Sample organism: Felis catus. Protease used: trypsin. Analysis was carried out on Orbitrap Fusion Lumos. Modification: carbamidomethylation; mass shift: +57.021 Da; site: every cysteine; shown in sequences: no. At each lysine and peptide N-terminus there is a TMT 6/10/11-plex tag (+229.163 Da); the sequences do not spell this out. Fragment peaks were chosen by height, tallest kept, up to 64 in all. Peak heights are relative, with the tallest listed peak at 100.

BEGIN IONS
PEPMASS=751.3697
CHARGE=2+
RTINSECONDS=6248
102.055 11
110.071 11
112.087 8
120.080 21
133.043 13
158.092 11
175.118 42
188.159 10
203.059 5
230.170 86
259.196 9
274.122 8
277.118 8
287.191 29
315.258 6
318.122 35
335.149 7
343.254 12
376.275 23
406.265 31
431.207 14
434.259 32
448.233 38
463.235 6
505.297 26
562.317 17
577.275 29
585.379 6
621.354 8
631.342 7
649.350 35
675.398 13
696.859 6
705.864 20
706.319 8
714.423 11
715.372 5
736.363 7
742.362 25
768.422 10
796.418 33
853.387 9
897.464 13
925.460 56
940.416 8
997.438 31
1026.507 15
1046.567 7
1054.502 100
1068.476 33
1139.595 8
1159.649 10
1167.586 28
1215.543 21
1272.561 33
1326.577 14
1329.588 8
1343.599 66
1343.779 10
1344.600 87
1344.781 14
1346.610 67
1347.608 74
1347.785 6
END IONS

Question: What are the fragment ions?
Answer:
| m/z | ion |
|---|---|
| 102.055 | Imm-E |
| 112.087 | Imm-R-NH3 |
| 120.080 | Imm-F |
| 133.043 | Imm-C(cam) |
| 158.092 | y1-NH3+ |
| 175.118 | y1+ |
| 230.170 | intact tag |
| 259.196 | a1+ |
| 274.122 | internal-LC |
| 277.118 | internal-FE |
| 287.191 | b1+ |
| 318.122 | y2-NH3+ |
| 335.149 | y2+ |
| 406.265 | a2+ |
| 431.207 | y3-NH3+ |
| 434.259 | b2+ |
| 448.233 | y3+ |
| 505.297 | b3+ |
| 562.317 | b4+ |
| 577.275 | y4+ |
| 621.354 | a5+ |
| 631.342 | b5-H2O+ |
| 649.350 | b5+ |
| 706.319 | y5+ |
| 742.362 | precursor-H2O++ |
| 768.422 | a6+ |
| 796.418 | b6+ |
| 853.387 | y6+ |
| 897.464 | a7+ |
| 925.460 | b7+ |
| 940.416 | y7+ |
| 997.438 | y8+ |
| 1026.507 | a8+ |
| 1054.502 | b8+ |
| 1068.476 | y9+ |
| 1139.595 | a9+ |
| 1167.586 | b9+ |
| 1215.543 | y10+ |

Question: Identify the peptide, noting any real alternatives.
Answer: GFAGSFEELCR (0.99)

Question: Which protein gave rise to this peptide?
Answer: Long-chain-fatty-acid--CoA ligase (ACSL1, A0ABI7X0R7), residues 642 to 652.

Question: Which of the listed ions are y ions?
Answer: y1, y2, y3, y4, y5, y6, y7, y8, y9 and y10.

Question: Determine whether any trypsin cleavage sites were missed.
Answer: There are none.